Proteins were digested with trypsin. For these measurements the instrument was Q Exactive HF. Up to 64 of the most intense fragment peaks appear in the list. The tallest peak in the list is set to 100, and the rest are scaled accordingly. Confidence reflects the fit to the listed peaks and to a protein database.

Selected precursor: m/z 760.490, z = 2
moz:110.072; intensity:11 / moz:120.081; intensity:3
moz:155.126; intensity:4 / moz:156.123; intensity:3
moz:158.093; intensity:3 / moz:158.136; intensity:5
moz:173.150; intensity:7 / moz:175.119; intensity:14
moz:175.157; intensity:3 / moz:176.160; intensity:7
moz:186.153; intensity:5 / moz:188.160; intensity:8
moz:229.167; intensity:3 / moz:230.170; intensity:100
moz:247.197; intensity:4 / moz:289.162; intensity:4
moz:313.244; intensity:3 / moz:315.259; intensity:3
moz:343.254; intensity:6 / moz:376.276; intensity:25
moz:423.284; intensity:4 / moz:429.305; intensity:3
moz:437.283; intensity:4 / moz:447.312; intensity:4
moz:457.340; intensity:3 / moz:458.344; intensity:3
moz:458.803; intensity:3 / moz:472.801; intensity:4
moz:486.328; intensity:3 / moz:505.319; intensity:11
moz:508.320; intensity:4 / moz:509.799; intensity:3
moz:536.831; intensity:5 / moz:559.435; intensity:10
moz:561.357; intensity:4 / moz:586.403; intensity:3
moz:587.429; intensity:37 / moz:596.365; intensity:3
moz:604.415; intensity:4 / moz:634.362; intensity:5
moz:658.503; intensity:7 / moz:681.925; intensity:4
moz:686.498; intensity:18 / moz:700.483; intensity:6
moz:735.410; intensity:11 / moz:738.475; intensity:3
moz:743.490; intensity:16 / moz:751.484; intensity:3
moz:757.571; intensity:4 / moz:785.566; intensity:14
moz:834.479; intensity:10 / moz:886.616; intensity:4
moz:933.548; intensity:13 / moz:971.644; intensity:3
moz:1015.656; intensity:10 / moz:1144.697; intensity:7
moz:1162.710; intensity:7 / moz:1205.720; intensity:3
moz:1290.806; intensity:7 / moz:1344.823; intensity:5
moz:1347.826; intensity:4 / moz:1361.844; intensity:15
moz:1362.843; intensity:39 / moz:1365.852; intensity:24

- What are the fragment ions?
  y1 = 376.28, y2 = 505.32, y3 = 634.36, y4 = 735.41, y5 = 834.48, y6 = 933.55, b1 = 587.43, b2 = 686.50, b3 = 785.57, b4 = 886.62, b5 = 1015.66, b6 = 1144.70, a1 = 559.44, a2 = 658.50, a3 = 757.57, precursor-H2O++ = 751.48, cleaved tag = 230.17

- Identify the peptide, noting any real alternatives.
  [TMT6plex]-K[TMT6plex]VVTEEK[TMT6plex]
Certainty: 99%
Other candidates: nothing close

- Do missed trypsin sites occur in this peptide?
  No cut occurred after K1, so the count is 1.

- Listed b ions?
  b1, b2, b3, b4, b5 and b6.

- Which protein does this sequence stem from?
  Titin (Ttn, A2ASS6), residues 10265 to 10271.

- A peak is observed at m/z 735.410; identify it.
  m/z 735.410 is identified as y4, representing the last 4 residues (TEEK), charge 1+.